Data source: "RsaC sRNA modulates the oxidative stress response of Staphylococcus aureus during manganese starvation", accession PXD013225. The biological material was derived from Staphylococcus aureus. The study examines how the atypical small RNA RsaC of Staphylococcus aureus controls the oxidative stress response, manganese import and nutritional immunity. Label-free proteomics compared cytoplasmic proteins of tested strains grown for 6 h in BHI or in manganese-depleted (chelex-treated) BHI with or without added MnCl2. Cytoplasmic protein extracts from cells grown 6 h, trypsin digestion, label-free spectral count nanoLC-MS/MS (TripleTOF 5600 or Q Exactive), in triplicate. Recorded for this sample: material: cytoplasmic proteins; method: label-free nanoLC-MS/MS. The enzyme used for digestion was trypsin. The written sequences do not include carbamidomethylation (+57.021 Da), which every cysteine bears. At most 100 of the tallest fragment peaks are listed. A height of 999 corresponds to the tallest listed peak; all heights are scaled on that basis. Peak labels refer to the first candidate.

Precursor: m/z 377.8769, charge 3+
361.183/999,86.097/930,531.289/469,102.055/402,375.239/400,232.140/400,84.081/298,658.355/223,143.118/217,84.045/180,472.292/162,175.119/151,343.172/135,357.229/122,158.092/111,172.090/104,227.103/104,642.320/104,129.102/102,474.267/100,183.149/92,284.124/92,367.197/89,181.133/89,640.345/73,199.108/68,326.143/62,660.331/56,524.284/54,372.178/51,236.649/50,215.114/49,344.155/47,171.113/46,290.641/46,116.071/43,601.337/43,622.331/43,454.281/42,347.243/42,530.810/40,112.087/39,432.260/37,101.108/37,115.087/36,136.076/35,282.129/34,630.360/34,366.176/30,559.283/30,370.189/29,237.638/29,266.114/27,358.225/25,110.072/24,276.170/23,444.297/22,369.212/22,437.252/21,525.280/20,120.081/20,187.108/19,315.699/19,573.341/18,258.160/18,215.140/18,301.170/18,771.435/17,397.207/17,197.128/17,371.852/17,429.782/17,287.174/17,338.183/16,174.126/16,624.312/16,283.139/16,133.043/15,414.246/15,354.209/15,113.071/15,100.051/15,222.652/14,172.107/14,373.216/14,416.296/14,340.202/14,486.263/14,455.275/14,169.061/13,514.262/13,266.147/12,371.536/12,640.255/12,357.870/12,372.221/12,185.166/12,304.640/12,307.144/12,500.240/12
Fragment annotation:
| m/z | ion |
|---|---|
| 175.12 | y1 |
| 232.14 | y2 |
| 361.18 | y3 |
| 474.27 | y4 |
| 237.64 | y4++ |
| 531.29 | y5 |
| 266.15 | y5++ |
| 660.33 | y6 |
| 276.17 | b2 |
| 375.24 | b3 |
| 472.29 | b4 |
| 236.65 | b4++ |
| 601.34 | b5 |
| 301.17 | b5++ |
| 658.36 | b6 |
| 771.44 | b7 |
| 158.09 | y1-NH3 |
| 215.11 | y2-NH3 |
| 343.17 | y3-H2O |
| 344.16 | y3-NH3 |
| 172.09 | y3-H2O++ |
| 514.26 | y5-NH3 |
| 642.32 | y6-H2O |
| 370.19 | y7-H2O++ |
| 258.16 | b2-H2O |
| 357.23 | b3-H2O |
| 454.28 | b4-H2O |
| 640.35 | b6-H2O |
| 101.11 | a1 |
| 347.24 | a3 |
| 444.30 | a4 |
| 573.34 | a5 |
| 630.36 | a6 |
| 143.12 | GI-CO internal |
| 171.11 | GI internal |
| 197.13 | VP internal |
| 199.11 | PE-CO internal |
| 227.10 | PE internal |
| 266.11 | PEG-H2O internal |
| 284.12 | PEG internal |
| 397.21 | PEGI internal |
| 84.05 | Imm-E-H2O |
| 84.08 | Imm-K-NH3 |
| 86.10 | Imm-L/I |
| 102.06 | Imm-E |
| 112.09 | Imm-R-NH3 |
| 120.08 | Imm-F |
Candidate: KFVPEGIEGR
Estimated confidence: 0.99
Competing matches: none
PTMs: none | Chemical formula: C51H82N14O15 | Calculated mass: 1130.6084 Da | Precursor mass error: +0.4 ppm | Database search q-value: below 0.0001 | Protein's organism: Staphylococcus aureus | Neutral mass: 1130.609 Da